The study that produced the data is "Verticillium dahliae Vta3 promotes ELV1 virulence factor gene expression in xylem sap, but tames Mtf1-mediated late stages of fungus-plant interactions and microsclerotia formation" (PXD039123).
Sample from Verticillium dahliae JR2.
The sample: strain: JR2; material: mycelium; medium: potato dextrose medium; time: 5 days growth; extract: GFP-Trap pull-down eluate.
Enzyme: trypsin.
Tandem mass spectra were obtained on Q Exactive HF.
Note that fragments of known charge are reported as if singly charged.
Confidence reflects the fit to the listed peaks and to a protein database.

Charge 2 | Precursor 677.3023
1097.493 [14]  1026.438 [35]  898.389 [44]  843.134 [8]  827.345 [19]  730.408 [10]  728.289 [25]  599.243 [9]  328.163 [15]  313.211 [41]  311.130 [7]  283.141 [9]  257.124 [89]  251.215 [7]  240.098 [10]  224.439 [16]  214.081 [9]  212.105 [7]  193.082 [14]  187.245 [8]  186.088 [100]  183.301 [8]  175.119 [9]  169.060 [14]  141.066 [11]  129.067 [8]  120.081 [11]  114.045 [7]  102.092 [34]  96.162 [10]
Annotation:
| m/z | ion |
|---|---|
| 129.067 | internal AG |
| 169.060 | b2-NH3 |
| 186.088 | b2 |
| 193.082 | y2 |
| 240.098 | b3-NH3 |
| 257.124 | b3 |
| 311.130 | b4-NH3 |
| 328.163 | b4 |
| 728.289 | y8 |
| 827.345 | y9 |
| 898.389 | y10 |
| 1026.438 | y11 |
| 1097.493 | y12 |
Peptide: ANAAQAVENAAAGSS and a sodium ion in place of a proton (+21.982 Da), position not fixed by the fragments - high, 90%
From protein: Mitochondrial ATP synthase epsilon chain domain-containing protein (BJF96_g425, A0A2J8FML9)
Protein's organism: Verticillium dahliae